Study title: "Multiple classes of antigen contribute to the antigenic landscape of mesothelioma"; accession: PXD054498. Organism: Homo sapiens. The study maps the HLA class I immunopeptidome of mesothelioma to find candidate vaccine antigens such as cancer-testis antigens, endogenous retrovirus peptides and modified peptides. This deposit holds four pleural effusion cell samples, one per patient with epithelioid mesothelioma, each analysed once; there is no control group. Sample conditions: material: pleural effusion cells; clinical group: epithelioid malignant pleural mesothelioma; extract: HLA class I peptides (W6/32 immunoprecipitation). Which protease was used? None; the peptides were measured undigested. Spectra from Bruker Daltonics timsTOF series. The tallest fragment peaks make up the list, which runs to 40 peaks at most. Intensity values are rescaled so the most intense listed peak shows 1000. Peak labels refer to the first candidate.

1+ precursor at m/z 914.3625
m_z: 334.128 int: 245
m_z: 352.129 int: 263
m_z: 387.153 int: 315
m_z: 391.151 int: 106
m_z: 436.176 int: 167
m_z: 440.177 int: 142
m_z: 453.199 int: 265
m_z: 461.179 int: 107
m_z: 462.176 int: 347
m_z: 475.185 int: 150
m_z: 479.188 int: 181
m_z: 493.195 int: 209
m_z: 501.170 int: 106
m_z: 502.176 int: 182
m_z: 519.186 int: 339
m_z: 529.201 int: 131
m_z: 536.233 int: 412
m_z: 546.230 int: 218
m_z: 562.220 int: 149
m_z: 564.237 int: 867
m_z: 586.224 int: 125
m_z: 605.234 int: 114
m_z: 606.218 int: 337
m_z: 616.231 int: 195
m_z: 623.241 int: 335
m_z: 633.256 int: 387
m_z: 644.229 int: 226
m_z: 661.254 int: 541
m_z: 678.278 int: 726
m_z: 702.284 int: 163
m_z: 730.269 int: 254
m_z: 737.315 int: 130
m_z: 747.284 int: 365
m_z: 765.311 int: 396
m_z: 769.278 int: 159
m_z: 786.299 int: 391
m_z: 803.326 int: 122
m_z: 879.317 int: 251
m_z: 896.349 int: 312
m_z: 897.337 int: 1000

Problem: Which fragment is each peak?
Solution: 479.188 is y4, 623.241 is y6 +SG, 786.299 is y7 +Y, 436.176 is b5, 564.237 is b6 +Q, 678.278 is b7 +N, 765.311 is b8 +S, 461.179 is y4-H2O, 519.186 is y5-NH3, 605.234 is y6-H2O, 606.218 is y6-NH3, 769.278 is y7-NH3, 546.230 is b6-H2O, 661.254 is b7-NH3, 737.315 is a8, 896.349 is p-H2O, 897.337 is p-NH3, 387.153 is int(SGQN)

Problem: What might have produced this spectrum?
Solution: AGYSGQNSM
Chance of being right: 99%
Runners-up: nothing close